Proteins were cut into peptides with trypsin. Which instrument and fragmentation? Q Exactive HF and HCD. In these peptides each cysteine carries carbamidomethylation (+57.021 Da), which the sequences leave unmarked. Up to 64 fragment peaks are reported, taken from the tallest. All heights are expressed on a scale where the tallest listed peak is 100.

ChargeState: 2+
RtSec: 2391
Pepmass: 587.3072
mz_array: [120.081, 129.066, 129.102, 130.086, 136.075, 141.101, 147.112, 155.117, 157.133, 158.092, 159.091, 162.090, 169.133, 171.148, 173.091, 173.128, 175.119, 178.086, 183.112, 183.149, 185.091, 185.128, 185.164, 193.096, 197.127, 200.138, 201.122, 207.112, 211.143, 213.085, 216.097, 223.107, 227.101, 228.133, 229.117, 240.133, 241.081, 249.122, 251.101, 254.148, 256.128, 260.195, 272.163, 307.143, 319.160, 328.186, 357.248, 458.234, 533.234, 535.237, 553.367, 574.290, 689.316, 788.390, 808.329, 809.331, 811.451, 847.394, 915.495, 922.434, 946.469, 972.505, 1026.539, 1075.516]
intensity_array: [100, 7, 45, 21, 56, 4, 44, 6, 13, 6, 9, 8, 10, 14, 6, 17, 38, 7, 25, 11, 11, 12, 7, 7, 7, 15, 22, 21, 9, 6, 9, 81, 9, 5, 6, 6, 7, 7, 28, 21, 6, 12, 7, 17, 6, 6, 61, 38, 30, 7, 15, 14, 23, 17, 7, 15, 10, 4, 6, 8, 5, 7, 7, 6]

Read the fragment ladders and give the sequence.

A precursor at m/z 587.3072 with charge 2+ means a neutral mass of 1172.600 Da.

The y series goes from the C-terminus, and its starting value is water plus a proton (19.018):
y1 147.112: +128.094 = K
y2 260.195: +113.083 = L/I
y3 357.248: +97.053 = P
y5 553.367: +196.119 = possibly P + V (order not shown)
y7 811.451: +258.084 = perhaps E + E
y9 1026.539: +215.088 = possibly N + T, or Q + S (order not shown)
Last y ion to MH+: 147.07 = F

So far the sequence reads F{215.088}{258.084}{196.119}PLK, with masses in place of the unread parts. Read L as L or I.

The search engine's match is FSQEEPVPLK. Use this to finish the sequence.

Gap 215.088 -> SQ (215.091)
Gap 258.084 -> EE (258.085)
Gap 196.119 -> PV (196.121)
Total: 1172.608 Da calculated, 1172.600 Da from the precursor.

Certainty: high
Peak labels: 120.081 F immonium, 129.102 y1-H2O, 130.086 y1-NH3, 147.112 y1, 207.112 a2, 260.195 y2, 357.248 y3, 553.367 y5, 811.451 y7, 1026.539 y9